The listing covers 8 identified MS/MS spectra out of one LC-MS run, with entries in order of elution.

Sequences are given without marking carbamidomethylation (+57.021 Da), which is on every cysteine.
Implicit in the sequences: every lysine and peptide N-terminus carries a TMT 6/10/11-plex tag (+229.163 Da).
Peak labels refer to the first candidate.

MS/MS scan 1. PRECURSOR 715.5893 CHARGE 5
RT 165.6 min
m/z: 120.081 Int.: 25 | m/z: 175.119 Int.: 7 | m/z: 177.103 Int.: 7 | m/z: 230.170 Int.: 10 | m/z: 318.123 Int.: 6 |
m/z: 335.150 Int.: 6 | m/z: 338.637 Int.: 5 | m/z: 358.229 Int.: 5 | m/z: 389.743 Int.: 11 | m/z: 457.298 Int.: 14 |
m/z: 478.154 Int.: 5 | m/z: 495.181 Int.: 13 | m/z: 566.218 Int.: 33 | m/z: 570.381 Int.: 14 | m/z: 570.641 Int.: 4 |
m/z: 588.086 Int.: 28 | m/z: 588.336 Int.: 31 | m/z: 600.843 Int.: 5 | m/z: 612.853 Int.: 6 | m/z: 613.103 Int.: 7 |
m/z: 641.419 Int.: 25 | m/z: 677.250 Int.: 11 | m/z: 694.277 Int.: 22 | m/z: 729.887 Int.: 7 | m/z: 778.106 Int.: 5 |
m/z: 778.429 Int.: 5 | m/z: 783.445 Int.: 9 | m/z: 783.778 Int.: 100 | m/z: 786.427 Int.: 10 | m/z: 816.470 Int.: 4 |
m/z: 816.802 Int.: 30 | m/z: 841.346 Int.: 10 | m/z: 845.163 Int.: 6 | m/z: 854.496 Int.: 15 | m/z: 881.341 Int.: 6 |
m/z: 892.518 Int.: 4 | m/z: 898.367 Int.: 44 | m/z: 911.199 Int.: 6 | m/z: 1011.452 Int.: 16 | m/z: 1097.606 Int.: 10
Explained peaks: y1+ +R (175.119), y2+ +C (335.150), y3+ +C (495.181), y4+ +A (566.218), y5+ +Q (694.277), y6+ +F (841.346), y7+ +G (898.367), y8+ +I (1011.452), b2+ +AG (358.229), b3+ +V (457.298), b4+ +L (570.381), b5+ +A (641.419), b6++ +H (389.743), b17+++ (783.778), b18+++ +V (816.802), b19+++ +I (854.496), b21+++ +IG (911.199), y2-NH3+ (318.123), y3-NH3+ (478.154), y5-NH3+ (677.250), y7-NH3+ (881.341), F immonium (120.081), intact tag (230.170)
Peptide: AGVLAHLEEERDLKITDVIIGFQACCR via the M+2 peak (99%)
Modified residues: only the fixed ones
Elemental formula: C150[13C]8H261N41[15N]2O46S2
Theoretical neutral mass: 3570.9056 Da
Measured neutral mass: 3572.910 Da (M+2 peak)

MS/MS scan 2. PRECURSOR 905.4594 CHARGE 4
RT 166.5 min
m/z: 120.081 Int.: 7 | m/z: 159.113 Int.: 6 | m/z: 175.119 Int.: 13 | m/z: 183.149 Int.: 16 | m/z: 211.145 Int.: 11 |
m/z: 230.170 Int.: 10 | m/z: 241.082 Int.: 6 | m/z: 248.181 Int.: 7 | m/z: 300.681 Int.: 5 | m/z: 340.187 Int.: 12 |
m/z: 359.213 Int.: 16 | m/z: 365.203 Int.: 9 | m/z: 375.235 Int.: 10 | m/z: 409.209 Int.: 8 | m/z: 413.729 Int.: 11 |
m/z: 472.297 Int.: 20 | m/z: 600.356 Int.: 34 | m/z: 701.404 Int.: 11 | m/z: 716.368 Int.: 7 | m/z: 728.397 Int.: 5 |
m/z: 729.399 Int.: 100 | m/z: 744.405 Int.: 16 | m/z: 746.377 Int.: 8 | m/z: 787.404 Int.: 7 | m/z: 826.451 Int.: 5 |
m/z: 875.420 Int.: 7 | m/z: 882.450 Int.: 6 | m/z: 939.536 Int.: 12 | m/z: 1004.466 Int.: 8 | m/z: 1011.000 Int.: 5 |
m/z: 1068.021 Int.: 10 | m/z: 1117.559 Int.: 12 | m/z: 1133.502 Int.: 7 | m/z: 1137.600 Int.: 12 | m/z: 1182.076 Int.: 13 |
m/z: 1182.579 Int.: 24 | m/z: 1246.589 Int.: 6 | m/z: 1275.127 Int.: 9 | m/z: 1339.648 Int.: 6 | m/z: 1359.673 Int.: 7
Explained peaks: y1+ +R (175.119), y3+ +SL (375.235), y6+ +NQE (746.377), y7+ +E (875.420), y8+ +E (1004.466), y9+ +E (1133.502), y10+ +L (1246.589), y11+ +L (1359.673), y14++ +TFR (882.450), y16++ +QE (1011.000), y17++ +N (1068.021), y18++ +V (1117.559), y19++ +E (1182.076), y21++ +SV (1275.127), y22++ +E (1339.648), b1+ +E (359.213), b2+ +I (472.297), b3+ +Q (600.356), b4+ +E (729.399), b5+ +P (826.451), b6+ +L (939.536), b8-H2O+ (1137.600), a4+ (701.404), int(PL-CO) (183.149), int(PL) (211.145), int(EPL) (340.187), F immonium (120.081), intact tag (230.170), y19++ 13C (1182.579)
Peptide: EIQEPLESVEVNQETFRLLEEENQESLR via the M+2 peak (99%)
Modified residues: only the fixed ones
Elemental formula: C152[13C]4H251N40[15N]O57
Theoretical neutral mass: 3615.8107 Da
Measured neutral mass: 3617.808 Da (M+2 peak)

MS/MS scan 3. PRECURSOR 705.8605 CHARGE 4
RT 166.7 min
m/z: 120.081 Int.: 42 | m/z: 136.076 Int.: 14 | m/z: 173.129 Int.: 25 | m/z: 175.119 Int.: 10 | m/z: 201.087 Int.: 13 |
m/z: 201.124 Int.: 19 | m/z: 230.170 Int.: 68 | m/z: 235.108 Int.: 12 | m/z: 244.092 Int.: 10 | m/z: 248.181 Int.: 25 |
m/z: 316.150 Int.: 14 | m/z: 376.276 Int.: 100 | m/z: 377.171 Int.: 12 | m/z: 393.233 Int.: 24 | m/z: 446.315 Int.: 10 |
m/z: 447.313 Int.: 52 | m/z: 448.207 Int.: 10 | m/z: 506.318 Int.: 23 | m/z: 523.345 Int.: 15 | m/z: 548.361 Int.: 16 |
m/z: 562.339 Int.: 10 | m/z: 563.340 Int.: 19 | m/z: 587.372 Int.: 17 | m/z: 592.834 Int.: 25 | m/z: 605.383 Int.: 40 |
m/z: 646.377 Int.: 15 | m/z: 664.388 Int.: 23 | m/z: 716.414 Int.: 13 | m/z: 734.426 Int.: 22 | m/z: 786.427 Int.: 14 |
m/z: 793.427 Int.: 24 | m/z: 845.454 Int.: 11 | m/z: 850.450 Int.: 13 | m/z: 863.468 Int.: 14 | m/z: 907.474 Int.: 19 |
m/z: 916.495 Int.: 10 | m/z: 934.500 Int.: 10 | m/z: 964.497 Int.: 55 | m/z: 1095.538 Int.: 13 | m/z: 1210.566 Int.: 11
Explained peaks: y1+ +K (376.276), y2+ +A (447.313), y3+ +T (548.361), y4+ +G (605.383), y5+ +E (734.426), y6+ +E (863.468), y7+ +A (934.500), b1+ +Y (393.233), b2+ +I (506.318), b3+ +G (563.340), b4+ +T (664.388), b5+ +E (793.427), b6+ +G (850.450), b7+ +G (907.474), b8+ +G (964.497), b9+ +M (1095.538), b10+ +D (1210.566), y4-H2O+ (587.372), y5-H2O+ (716.414), y6-H2O+ (845.454), y7-H2O+ (916.495), b4-H2O+ (646.377), int(SI-CO) (173.129), int(AE) (201.087), int(SI) (201.124), int(SF) (235.108), int(DQ) (244.092), F immonium (120.081), Y immonium (136.076), intact tag (230.170)
Peptide: YIGTEGGGMDQSISFLAEEGTAK via the M+1 peak (99%)
Modified residues: only the fixed ones
Elemental formula: C117[13C]8H197N27[15N]2O42S
Theoretical neutral mass: 2818.4101 Da
Measured neutral mass: 2819.413 Da (M+1 peak)

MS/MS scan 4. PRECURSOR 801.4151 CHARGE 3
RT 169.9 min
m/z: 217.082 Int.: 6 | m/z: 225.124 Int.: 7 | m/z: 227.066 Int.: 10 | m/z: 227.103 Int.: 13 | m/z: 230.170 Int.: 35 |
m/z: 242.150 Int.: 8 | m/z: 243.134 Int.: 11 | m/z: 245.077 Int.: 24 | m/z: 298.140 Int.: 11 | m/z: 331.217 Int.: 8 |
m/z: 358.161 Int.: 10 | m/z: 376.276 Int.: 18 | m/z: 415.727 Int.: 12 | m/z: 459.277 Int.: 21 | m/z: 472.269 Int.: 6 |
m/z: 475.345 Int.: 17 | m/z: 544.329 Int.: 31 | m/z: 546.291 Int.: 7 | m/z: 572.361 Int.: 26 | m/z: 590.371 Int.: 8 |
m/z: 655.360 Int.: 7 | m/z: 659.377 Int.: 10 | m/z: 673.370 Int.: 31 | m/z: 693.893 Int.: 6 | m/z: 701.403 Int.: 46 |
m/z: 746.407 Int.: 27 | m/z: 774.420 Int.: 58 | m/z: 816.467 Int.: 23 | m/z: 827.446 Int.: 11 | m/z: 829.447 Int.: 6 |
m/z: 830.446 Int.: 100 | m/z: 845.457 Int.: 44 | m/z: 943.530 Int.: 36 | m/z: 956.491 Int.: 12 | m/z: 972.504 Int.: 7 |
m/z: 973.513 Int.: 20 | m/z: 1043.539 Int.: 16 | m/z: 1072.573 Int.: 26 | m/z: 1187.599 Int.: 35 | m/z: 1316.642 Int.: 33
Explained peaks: y1+ +K (376.276), y3+ +D(-18.01)A (544.329), y4+ +E (673.370), y5+ +T (774.420), y6+ +A (845.457), y7+ +Q (973.513), b1+ +T (331.217), b2+ +Q (459.277), b3+ +L (572.361), b4+ +E (701.403), b5+ +E (830.446), b6+ +L (943.530), b7+ +E (1072.573), b8+ +D (1187.599), b9+ +E (1316.642), y4-H2O+ (655.360), y6-H2O+ (827.446), y7-NH3+ (956.491), int(ED-CO) (217.082), int(LE-H2O) (225.124), int(ED(-18.01)) (227.066), int(QL) (242.150), int(LE) (243.134), int(ED) (245.077), int(LED) (358.161), intact tag (230.170)
Peptide: TQLEELEDELQATED(-18.01)AK (85%)
Modified residues: dehydration on D15
Elemental formula: C97[13C]8H170N22[15N]2O39
Theoretical neutral mass: 2401.2266 Da
Precursor mass error: -1.3 ppm
Measured neutral mass: 2401.223 Da

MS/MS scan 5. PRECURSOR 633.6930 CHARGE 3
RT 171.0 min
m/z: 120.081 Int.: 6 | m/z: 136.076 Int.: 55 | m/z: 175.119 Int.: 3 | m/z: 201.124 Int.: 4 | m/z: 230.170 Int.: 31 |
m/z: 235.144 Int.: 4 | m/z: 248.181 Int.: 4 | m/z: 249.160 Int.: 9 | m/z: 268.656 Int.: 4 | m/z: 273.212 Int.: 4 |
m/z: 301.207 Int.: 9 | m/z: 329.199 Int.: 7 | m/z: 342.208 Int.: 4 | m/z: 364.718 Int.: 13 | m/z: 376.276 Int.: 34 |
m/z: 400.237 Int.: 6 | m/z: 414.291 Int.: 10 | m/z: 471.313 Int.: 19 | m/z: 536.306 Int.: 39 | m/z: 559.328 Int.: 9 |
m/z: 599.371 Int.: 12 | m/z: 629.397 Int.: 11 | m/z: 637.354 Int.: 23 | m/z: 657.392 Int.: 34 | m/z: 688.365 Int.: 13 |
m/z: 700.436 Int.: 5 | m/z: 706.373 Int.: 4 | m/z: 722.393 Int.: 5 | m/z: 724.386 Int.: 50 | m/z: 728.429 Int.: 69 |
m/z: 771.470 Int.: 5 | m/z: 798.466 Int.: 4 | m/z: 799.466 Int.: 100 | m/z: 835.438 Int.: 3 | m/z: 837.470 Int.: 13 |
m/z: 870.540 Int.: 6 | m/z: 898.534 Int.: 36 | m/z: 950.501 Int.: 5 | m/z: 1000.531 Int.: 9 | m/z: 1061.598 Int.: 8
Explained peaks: y1+ +K (376.276), y2+ +C (536.306), y2++ (268.656), y3+ +T (637.354), y4+ +S (724.386), y5+ +L (837.470), y6+ +Y (1000.531), b1+ +A (301.207), b2+ +L (414.291), b3+ +G (471.313), b4+ +W (657.392), b5+ +A (728.429), b6+ +A (799.466), b7+ +V (898.534), b8+ +Y (1061.598), y4-H2O+ (706.373), a1+ (273.212), a4+ (629.397), a5+ (700.436), a6+ (771.470), a7+ (870.540), int(LS) (201.124), Y immonium (136.076), intact tag (230.170)
Peptide: ALGWAAVYLSTCK via the M+1 peak (99%)
Modified residues: only the fixed ones
Elemental formula: C82[13C]8H142N18[15N]2O22S
Theoretical neutral mass: 1897.0537 Da
Measured neutral mass: 1898.057 Da (M+1 peak)

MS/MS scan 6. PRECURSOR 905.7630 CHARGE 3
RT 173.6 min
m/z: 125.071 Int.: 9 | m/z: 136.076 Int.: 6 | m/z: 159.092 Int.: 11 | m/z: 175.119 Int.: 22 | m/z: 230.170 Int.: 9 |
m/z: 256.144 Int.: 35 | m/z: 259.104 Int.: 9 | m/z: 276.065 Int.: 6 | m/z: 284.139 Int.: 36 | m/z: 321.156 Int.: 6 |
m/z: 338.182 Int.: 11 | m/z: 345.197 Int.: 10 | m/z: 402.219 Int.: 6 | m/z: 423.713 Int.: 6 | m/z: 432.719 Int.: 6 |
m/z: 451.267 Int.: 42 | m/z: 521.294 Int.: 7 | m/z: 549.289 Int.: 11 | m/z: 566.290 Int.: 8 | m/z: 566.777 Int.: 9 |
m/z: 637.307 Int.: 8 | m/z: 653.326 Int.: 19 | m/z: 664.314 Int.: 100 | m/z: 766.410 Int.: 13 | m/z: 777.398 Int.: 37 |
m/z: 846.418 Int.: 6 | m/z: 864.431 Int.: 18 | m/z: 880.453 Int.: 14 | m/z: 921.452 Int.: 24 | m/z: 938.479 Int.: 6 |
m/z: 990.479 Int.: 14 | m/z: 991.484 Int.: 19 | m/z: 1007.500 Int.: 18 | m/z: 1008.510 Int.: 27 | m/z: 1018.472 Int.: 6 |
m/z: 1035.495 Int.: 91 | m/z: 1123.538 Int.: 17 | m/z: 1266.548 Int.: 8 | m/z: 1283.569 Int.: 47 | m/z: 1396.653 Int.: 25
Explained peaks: y1+ +R (175.119), y2+ +Y (338.182), y3+ +L (451.267), y4+ +D (566.290), y5+ +S (653.326), y6+ +L (766.410), y7+ +N (880.453), y8+ +Q (1008.510), y9+ +D (1123.538), y10+ +C (1283.569), y11+ +I (1396.653), b1+ +D (345.197), b2+ +G (402.219), b3+ +F (549.289), b4+ +D (664.314), b5+ +I (777.398), b6+ +S (864.431), b7+ +G (921.452), b8+ +N (1035.495), y2-NH3+ (321.156), y8-NH3+ (991.484), y10-NH3+ (1266.548), b6-H2O+ (846.418), b8-NH3+ (1018.472), a3+ (521.294), a8+ (1007.500), int(PW-CO) (256.144), int(SGN) (259.104), int(CD) (276.065), int(PW) (284.139), Y immonium (136.076), W immonium (159.092), intact tag (230.170)
Peptide: DGFDISGNPWICDQNLSDLYR via the M+1 peak (99%)
Modified residues: only the fixed ones
Elemental formula: C116[13C]4H177N30[15N]O39S
Theoretical neutral mass: 2713.2645 Da
Measured neutral mass: 2714.267 Da (M+1 peak)

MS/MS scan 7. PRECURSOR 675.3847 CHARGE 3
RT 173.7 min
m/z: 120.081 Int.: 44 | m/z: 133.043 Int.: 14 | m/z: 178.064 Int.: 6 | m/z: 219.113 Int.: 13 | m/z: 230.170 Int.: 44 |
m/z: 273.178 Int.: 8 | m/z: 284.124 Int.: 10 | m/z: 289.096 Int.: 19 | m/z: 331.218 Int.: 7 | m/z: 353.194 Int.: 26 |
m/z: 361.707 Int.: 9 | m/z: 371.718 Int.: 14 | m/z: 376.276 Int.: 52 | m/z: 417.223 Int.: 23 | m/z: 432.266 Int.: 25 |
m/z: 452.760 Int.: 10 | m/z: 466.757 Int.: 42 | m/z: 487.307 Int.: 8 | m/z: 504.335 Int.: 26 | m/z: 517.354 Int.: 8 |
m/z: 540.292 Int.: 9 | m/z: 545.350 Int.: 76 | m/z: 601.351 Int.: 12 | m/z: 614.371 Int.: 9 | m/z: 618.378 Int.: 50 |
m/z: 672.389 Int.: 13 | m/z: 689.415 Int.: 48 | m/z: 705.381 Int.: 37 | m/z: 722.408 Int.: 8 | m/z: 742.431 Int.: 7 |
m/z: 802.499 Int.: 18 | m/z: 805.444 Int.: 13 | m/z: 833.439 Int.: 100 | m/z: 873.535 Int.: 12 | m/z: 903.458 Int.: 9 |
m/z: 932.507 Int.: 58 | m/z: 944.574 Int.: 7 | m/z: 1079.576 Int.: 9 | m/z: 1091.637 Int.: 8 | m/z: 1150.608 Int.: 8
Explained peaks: y1+ +K (376.276), y2+ +Q (504.335), y3+ +N (618.378), y4+ +A (689.415), y5+ +L (802.499), y6+ +A (873.535), y7+ +A (944.574), y8+ +F (1091.637), b1+ +T (331.218), b2+ +T (432.266), b3+ +I (545.350), b4+ +C (705.381), b5+ +Q (833.439), b6+ +V (932.507), b7+ +F (1079.576), b8+ +A (1150.608), y2-NH3+ (487.307), y3-NH3+ (601.351), y4-NH3+ (672.389), a3+ (517.354), a5+ (805.444), int(FA) (219.113), int(CQ) (289.096), F immonium (120.081), C(cam) immonium (133.043), intact tag (230.170)
Peptide: TTICQVFAALANQK via the M+1 peak (99%)
Modified residues: only the fixed ones
Elemental formula: C84[13C]8H153N21[15N]2O25S
Theoretical neutral mass: 2022.1338 Da
Measured neutral mass: 2023.132 Da (M+1 peak)

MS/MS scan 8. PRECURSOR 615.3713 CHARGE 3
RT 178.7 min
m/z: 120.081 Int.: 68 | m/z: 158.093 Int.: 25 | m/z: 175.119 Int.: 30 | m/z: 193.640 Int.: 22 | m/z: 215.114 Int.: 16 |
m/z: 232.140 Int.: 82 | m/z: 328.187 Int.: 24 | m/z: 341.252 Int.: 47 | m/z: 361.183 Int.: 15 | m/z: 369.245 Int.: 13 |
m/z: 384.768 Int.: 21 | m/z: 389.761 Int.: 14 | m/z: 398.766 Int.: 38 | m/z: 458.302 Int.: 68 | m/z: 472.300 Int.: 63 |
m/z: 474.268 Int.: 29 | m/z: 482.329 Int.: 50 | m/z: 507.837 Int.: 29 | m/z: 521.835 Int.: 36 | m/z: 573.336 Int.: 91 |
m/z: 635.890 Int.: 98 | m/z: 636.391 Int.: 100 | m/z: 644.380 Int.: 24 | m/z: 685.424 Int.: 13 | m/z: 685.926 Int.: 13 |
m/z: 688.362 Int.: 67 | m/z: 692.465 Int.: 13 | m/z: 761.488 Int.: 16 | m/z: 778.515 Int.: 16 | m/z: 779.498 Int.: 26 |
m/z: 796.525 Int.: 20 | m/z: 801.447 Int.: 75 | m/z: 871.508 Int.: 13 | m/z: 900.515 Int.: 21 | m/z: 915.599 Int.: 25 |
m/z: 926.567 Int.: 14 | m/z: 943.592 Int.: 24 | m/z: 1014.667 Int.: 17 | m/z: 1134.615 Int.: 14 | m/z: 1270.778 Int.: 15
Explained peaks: y1+ +R (175.119), y2+ +G (232.140), y3+ +E (361.183), y4+ +L (474.268), y5+ +V (573.336), y6+ +D (688.362), y7+ +L (801.447), y8+ +V (900.515), y10+ +SF (1134.615), b1++ +R (193.640), b5+ (796.525), b5++ (398.766), b6+ +F (943.592), b6++ (472.300), b7++ +V (521.835), b9+ +LD (1270.778), b9++ (635.890), b10++ +V (685.424), y1-NH3+ (158.093), y2-NH3+ (215.114), b2-NH3+ (482.329), b4-NH3+ (692.465), b5-H2O+ (778.515), b5-NH3+ (779.498), b5-H2O++ (389.761), b6-NH3+ (926.567), a6+ (915.599), int(VLD) (328.187), F immonium (120.081), b9++ 13C (636.391), b10++ 13C (685.926)
Peptide: RLPLSFVLDVLEGR via the M+1 peak (99%)
Modified residues: only the fixed ones
Elemental formula: C82[13C]4H144N21[15N]O22
Theoretical neutral mass: 1842.0930 Da
Measured neutral mass: 1843.092 Da (M+1 peak)

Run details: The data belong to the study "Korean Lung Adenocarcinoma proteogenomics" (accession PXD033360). The origin of the sample is Homo sapiens. Experimental condition: material: lung tissue; clinical group: never-smoker lung adenocarcinoma without EGFR or ALK alteration; extract: tryptic peptides, high-pH reversed-phase fraction, global proteome; fraction: 9. Protease for the digest: trypsin. Acquisition details: instrument Q Exactive, fragmentation HCD.